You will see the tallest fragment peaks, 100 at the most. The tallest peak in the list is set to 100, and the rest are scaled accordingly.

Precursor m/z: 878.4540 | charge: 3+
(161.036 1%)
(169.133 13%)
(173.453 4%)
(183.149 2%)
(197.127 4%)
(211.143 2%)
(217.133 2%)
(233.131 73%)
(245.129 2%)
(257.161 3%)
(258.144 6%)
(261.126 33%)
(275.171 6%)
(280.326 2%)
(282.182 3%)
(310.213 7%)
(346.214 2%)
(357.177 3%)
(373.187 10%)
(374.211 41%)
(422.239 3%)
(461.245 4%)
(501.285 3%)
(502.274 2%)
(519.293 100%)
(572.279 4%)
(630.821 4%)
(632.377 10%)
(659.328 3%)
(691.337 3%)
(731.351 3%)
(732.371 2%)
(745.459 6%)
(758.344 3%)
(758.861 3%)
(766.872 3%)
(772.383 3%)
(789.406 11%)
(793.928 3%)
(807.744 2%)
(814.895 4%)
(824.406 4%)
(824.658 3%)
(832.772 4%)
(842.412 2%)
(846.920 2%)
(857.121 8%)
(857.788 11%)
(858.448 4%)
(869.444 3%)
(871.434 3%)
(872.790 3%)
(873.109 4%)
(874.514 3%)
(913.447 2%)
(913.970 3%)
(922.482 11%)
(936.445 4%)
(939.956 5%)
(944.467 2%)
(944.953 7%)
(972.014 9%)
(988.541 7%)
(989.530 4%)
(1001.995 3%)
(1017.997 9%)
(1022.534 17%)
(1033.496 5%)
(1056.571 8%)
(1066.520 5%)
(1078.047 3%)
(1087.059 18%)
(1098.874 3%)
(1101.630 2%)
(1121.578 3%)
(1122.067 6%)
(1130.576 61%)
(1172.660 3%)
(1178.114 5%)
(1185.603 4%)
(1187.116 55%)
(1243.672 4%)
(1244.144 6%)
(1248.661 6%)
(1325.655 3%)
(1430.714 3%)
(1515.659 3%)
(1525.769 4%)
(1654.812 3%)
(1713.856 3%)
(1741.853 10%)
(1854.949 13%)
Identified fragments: 275.17 (y2), 422.24 (y3), 519.29 (y4), 632.38 (y5), 745.46 (y6), 874.51 (y7), 988.54 (y8), 1101.63 (y9), 1172.66 (y10), 793.93 (y13^2), 922.48 (y15^2), 972.01 (y16^2), 1022.53 (y17^2), 1087.06 (y18^2), 1130.58 (y19^2), 1187.12 (y20^2), 1243.67 (y21^2), 261.13 (b2), 374.21 (b3), 461.25 (b4), 691.34 (b6), 731.35 (b12^2), 766.87 (b13^2), 944.95 (b16^2), 257.16 (y2-H2O), 258.14 (y2-NH3), 501.29 (y4-H2O), 913.97 (y15-NH3^2), 1078.05 (y18-H2O^2), 1121.58 (y19-H2O^2), 1122.07 (y19-NH3^2), 1178.11 (y20-H2O^2), 197.13 (b2-CH4SO), 310.21 (b3-CH4SO), 572.28 (b5-H2O), 772.38 (b7-H2O), 1185.60 (b10-H2O), 758.34 (b13-NH3^2), 814.90 (b14-NH3^2), 1741.85 (b15-H2O), 871.43 (b15-H2O^2), 936.45 (b16-NH3^2), 233.13 (a2), 346.21 (a3), 857.12 (precursor-CH4SO^3), 872.79 (precursor-NH3^3), 183.15 (internal IP-CO), 211.14 (internal IP), 217.13 (internal PF-CO), 245.13 (internal PF), 357.18 (internal VEQ), 373.19 (internal PFQ)
What it could be: {"M[Oxidation]ILSETVEQREEALNELIPFQK": "near certain"}
Elemental formula: C115H189N29O39S | Calculated mass: 2632.3418 Da | Precursor mass error: -0.6 ppm | Explained intensity: 77% | Backbone bonds with an ion: 17 of 21 | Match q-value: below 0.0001 | Order taken from the database: E8-Q9, R10-E12, Q21-K22

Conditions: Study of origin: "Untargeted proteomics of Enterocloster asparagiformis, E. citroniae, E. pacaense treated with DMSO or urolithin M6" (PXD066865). Enzyme used for proteolysis: trypsin. MS instrument: Orbitrap Fusion.